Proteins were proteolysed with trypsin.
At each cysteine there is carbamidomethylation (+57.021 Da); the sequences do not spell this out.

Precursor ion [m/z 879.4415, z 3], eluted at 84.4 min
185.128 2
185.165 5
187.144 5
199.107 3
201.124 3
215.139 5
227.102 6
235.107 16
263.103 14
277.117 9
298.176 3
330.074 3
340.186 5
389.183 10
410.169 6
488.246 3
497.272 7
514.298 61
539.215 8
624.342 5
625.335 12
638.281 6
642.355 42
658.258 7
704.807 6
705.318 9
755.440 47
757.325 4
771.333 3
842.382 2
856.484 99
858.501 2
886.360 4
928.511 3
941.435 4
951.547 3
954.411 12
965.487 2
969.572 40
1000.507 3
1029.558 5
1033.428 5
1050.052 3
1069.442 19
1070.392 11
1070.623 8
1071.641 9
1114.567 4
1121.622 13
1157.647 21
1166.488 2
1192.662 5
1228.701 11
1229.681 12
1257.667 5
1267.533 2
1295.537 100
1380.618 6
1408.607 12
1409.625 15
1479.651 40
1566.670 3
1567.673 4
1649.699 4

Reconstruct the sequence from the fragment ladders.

The precursor's neutral mass is 2635.303 Da, given m/z 879.4415 and charge 3+.

y ladder (C-terminus first), start = water + proton (19.018):
y ion 514.298: +495.280 = a stretch that the mass alone does not identify
y ion 642.355: +128.057 = Q
y ion 755.440: +113.085 = L/I
y ion 856.484: +101.044 = T
y ion 969.572: +113.088 = L/I
y ion 1070.623: +101.051 = T
y ion 1157.647: +87.024 = S
y ion 1228.701: +71.054 = A
From the end of the y ladder to the whole peptide (MH+): 1407.61 = a stretch that the mass alone does not identify

We read the b series from the N-terminus, starting from a proton (1.007):
b2 263.103: +262.096 = a gap consistent with D + F, or M + M
b3 410.169: +147.066 = F
b4 539.215: +129.046 = E
b5 638.281: +99.066 = V
b7 954.411: +316.130 = a gap consistent with C(+57.02) + R
b8 1069.442: +115.031 = D
b9 1166.488: +97.046 = P
b10 1295.537: +129.049 = E
b11 1408.607: +113.070 = L/I
b12 1479.651: +71.044 = A
b13 1566.670: +87.019 = S

So far the sequence reads [262.096 Da]FEV[316.130 Da]DPELASTLTLQ[495.280 Da], with masses in place of the unread parts. L = Leu or Ile.

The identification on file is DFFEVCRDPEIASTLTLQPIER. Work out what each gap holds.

Gap 262.096 -> DF (262.095)
Gap 316.130 -> C(+57.02)R (316.132)
Gap 495.280 -> PIER (495.281)
Total: 2635.295 Da calculated, 2635.303 Da from the precursor.

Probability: 0.99
Explained peaks: {"1295.54": "b(10)", "856.48": "y(7)", "514.30": "y(4)", "755.44": "y(6)", "642.36": "y(5)", "1479.65": "b(12)", "969.57": "y(8)", "1157.65": "y(10)", "1069.44": "b(8)", "235.11": "a(2)", "263.10": "b(2)", "1408.61": "b(11)", "625.34": "y(5)-NH3", "954.41": "b(7)", "1228.70": "y(11)", "277.12": "int. FE", "539.22": "b(4)", "1070.62": "y(9)", "497.27": "y(4)-NH3", "638.28": "b(5)", "1380.62": "a(11)", "410.17": "b(3)", "704.81": "b(11)^2", "227.10": "int. PE", "215.14": "int. TL", "340.19": "int. PEI", "624.34": "y(5)-H2O", "187.14": "int. TL-CO", "941.44": "b(16)^2", "1649.70": "b(14)-H2O", "1567.67": "b(13)+i", "199.11": "int. PE-CO", "1566.67": "b(13)", "951.55": "y(8)-H2O", "185.13": "int. IA", "1166.49": "b(9)", "1267.53": "a(10)"}